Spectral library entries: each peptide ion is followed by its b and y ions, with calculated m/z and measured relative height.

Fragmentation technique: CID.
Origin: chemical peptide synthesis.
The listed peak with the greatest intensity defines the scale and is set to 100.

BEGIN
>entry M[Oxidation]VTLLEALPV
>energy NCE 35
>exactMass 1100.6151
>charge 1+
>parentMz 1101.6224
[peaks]
703.370(2) <b_6>
774.407(15) <b_7>
855.519(3) <y_8>
887.491(100) <b_8>
954.587(3) <y_9>
984.543(5) <b_9>
END

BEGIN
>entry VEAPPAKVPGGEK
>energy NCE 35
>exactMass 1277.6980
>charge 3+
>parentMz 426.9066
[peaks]
229.118(14) <b_2>
244.129(2) <y_5^2>
300.155(3) <b_3>
397.208(2) <b_4>
441.756(2) <y_9^2>
487.251(4) <y_5>
490.282(17) <y_10^2>
525.801(100) <y_11^2>
586.320(1) <y_6>
590.322(29) <y_12^2>
END

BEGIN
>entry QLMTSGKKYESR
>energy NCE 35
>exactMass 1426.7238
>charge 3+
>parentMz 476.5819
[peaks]
196.100(19) <y_3^2>
262.151(69) <y_2>
277.632(12) <y_4^2>
341.680(50) <y_5^2>
391.194(19) <y_3>
434.238(25) <y_7^2>
477.754(19) <y_8^2>
528.278(62) <y_9^2>
554.257(62) <y_4>
583.797(6) <b_10^2>
593.798(100) <y_10^2>
650.340(12) <y_11^2>
682.352(19) <y_5>
END

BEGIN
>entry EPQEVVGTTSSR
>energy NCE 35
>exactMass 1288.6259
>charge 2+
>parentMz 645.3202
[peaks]
262.151(2) <y_2>
349.183(7) <y_3>
450.231(22) <y_4>
532.273(7) <y_10^2>
551.278(11) <y_5>
583.272(3) <b_5>
608.300(100) <y_6>
682.341(4) <b_6>
707.368(75) <y_7>
806.437(15) <y_8>
935.479(5) <y_9>
1063.538(1) <y_10>
END

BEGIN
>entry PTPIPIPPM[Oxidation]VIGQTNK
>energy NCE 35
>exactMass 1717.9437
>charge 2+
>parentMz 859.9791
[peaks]
296.160(2) <b_3>
362.203(1) <y_3>
409.245(25) <b_4>
506.297(2) <b_5>
547.283(5) <y_5>
550.792(39) <y_10^2>
619.381(20) <b_6>
655.860(49) <y_12^2>
660.367(2) <y_6>
716.434(2) <b_7>
759.436(2) <y_7>
760.929(79) <y_14^2>
811.453(7) <y_15^2>
1003.524(3) <y_9>
1100.577(82) <y_10>
1172.675(5) <b_11>
1213.661(3) <y_11>
1310.714(100) <y_12>
1520.850(2) <y_14>
END

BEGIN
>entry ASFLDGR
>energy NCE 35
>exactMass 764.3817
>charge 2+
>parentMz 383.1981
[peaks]
159.076(28) <b_2>
232.140(12) <y_2>
304.164(100) <y_5^2>
306.145(12) <b_3>
347.167(58) <y_3>
347.680(10) <y_6^2>
419.229(20) <b_4>
460.251(57) <y_4>
534.256(7) <b_5>
607.320(99) <y_5>
694.352(4) <y_6>
END

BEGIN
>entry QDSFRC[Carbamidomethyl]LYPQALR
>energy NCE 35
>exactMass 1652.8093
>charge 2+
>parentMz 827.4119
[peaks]
584.352(12) <y_5>
634.294(2) <b_5>
662.353(1) <y_10^2>
683.814(1) <b_11^2>
705.869(100) <y_11^2>
747.415(7) <y_6>
763.383(4) <y_12^2>
860.499(3) <y_7>
907.409(2) <b_7>
1020.530(7) <y_8>
1070.472(9) <b_8>
1295.584(2) <b_10>
1479.705(4) <b_12>
END

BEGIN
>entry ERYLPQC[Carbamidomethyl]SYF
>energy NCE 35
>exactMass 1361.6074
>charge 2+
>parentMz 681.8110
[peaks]
286.151(2) <b_2>
329.150(10) <y_2>
330.179(3) <b_5^2>
416.182(3) <y_3>
449.214(2) <b_3>
474.224(3) <b_7^2>
517.740(19) <b_8^2>
562.298(96) <b_4>
576.212(17) <y_4>
599.271(78) <b_9^2>
617.290(25) <y_9^2>
659.351(24) <b_5>
704.271(2) <y_5>
787.410(14) <b_6>
801.324(100) <y_6>
914.408(5) <y_7>
947.440(9) <b_7>
1034.472(14) <b_8>
1077.471(4) <y_8>
1197.536(6) <b_9>
END

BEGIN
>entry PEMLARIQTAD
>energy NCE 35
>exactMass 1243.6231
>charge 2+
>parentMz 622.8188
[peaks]
205.082(2) <y_2>
227.103(29) <b_2>
306.130(12) <y_3>
349.686(6) <b_6^2>
352.190(2) <y_6^2>
358.143(24) <b_3>
387.709(3) <y_7^2>
406.228(6) <b_7^2>
434.188(17) <y_4>
444.251(6) <y_8^2>
470.258(50) <b_8^2>
471.227(23) <b_4>
509.771(7) <y_9^2>
520.781(83) <b_9^2>
542.264(55) <b_5>
547.272(100) <y_5>
556.300(80) <b_10^2>
574.292(20) <y_10^2>
698.365(28) <b_6>
703.373(40) <y_6>
774.410(49) <y_7>
811.449(36) <b_7>
887.495(32) <y_8>
939.508(82) <b_8>
1018.535(59) <y_9>
1040.556(9) <b_9>
1111.593(2) <b_10>
1147.578(6) <y_10>
END

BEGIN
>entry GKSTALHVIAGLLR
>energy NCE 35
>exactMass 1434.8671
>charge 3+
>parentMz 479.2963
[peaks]
175.119(4) <y_1>
186.124(11) <b_2>
273.156(1) <b_3>
288.203(5) <y_2>
321.719(1) <y_6^2>
348.195(25) <b_7^2>
371.253(3) <y_7^2>
374.203(2) <b_4>
397.730(34) <b_8^2>
401.287(6) <y_3>
439.782(24) <y_8^2>
445.241(11) <b_5>
454.272(12) <b_9^2>
458.309(27) <y_4>
489.790(6) <b_10^2>
496.324(4) <y_9^2>
518.301(3) <b_11^2>
529.346(40) <y_5>
531.843(7) <y_10^2>
558.325(5) <b_6>
574.843(4) <b_12^2>
582.367(24) <y_11^2>
625.883(100) <y_12^2>
631.385(4) <b_13^2>
642.430(53) <y_6>
695.383(10) <b_7>
741.498(18) <y_7>
794.452(4) <b_8>
878.557(4) <y_8>
END

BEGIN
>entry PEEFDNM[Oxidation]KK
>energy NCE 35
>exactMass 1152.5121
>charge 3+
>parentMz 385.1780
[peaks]
147.113(9) <y_1>
211.625(6) <y_3^2>
227.103(26) <b_2>
268.647(91) <y_4^2>
275.208(6) <y_2>
326.160(9) <y_5^2>
356.145(32) <b_3>
399.694(15) <y_6^2>
422.243(15) <y_3>
464.216(100) <y_7^2>
503.214(29) <b_4>
504.211(18) <b_8^2>
528.737(71) <y_8^2>
536.286(15) <y_4>
618.241(44) <b_5>
651.313(6) <y_5>
798.381(3) <y_6>
END

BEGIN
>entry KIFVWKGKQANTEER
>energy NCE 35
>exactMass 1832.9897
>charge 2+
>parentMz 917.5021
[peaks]
304.162(4) <y_2>
389.255(2) <b_3>
433.204(4) <y_3>
488.323(7) <b_4>
534.252(2) <y_4>
580.805(2) <y_10^2>
648.295(5) <y_5>
673.844(4) <y_11^2>
674.402(18) <b_5>
719.332(13) <y_6>
723.378(5) <y_12^2>
796.913(33) <y_13^2>
802.497(20) <b_6>
830.446(8) <b_14^2>
847.390(20) <y_7>
853.455(16) <y_14^2>
859.519(4) <b_7>
975.485(13) <y_8>
987.614(8) <b_8>
1032.507(100) <y_9>
1115.672(3) <b_9>
1160.602(40) <y_10>
1186.709(3) <b_10>
1300.752(2) <b_11>
1346.681(36) <y_11>
1445.750(7) <y_12>
1530.843(7) <b_13>
1592.818(3) <y_13>
1659.885(5) <b_14>
END